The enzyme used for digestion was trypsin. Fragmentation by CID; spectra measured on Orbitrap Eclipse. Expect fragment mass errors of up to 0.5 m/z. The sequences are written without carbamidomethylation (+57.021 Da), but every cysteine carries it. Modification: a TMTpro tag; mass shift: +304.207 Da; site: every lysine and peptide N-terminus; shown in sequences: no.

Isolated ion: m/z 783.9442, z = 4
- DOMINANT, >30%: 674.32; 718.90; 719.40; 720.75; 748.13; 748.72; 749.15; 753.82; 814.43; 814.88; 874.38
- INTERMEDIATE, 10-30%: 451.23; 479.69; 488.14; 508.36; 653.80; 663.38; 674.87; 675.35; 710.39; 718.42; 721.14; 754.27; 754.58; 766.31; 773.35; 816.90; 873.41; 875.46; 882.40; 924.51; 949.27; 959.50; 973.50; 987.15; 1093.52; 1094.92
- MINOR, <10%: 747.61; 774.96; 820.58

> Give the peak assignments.
y4 at 488.14 | y5 +W at 674.32 | y6 +V at 773.35 | y7 +T at 874.38 | y8 +V at 973.50 | y17 2+ at 1093.52 | b8 2+ at 718.90 | b10 2+ +PV at 816.90 | b11 2+ +L at 873.41 | b12 2+ +T at 924.51 | b13 2+ +A at 959.50 | y7 M+1 at 875.46

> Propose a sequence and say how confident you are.
EAEEAIGKPVLTANQVTVWEALR
Est. probability: 99%

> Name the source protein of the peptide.
Decarboxylase (KY5_2967c, A0A291Q925), residues 198 to 220.